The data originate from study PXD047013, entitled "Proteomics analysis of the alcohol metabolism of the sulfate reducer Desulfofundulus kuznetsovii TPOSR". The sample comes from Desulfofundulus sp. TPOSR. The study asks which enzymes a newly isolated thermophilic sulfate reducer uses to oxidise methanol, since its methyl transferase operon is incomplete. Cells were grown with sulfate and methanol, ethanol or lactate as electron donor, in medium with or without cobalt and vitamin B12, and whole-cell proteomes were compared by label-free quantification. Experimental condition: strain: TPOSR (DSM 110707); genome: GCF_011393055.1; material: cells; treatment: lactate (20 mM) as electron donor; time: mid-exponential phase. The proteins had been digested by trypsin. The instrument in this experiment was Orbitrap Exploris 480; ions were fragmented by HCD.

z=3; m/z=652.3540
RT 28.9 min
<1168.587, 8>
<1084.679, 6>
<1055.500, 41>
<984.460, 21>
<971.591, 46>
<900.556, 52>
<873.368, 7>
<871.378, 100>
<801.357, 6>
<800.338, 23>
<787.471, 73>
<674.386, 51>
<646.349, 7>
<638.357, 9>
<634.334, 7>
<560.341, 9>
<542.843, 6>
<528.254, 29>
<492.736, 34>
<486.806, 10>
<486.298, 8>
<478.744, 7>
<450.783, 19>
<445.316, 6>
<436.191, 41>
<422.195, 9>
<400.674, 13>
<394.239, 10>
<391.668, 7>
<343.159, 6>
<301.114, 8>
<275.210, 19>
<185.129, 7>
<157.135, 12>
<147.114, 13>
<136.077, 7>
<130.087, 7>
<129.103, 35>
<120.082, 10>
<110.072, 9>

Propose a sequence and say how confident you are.
1. C(pam)GTHGTTAALALLNDAVKK (0.99)

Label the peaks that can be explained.
imm(H)	110.07
y1-H2O	129.10
y1-NH3	130.09
y1	147.11
internal AL-CO	157.14
internal AL	185.13
y2	275.21
internal NDA	301.11
b8-H2O^2	391.67
y7^2	394.24
b8^2	400.67
b9^2	436.19
y4	445.32
y8^2	450.78
y9^2	486.30
b10^2	492.74
b11^2	528.25
y10^2	542.84
y5	560.34
parent-H2O^3	646.35
y6	674.39
y7	787.47
b8	800.34
b9	871.38
y8	900.56
y9	971.59
b10	984.46
b11	1055.50
y10	1084.68
b12	1168.59

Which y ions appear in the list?
y1, y2, y4, y5, y6, y7, y8, y9 and y10.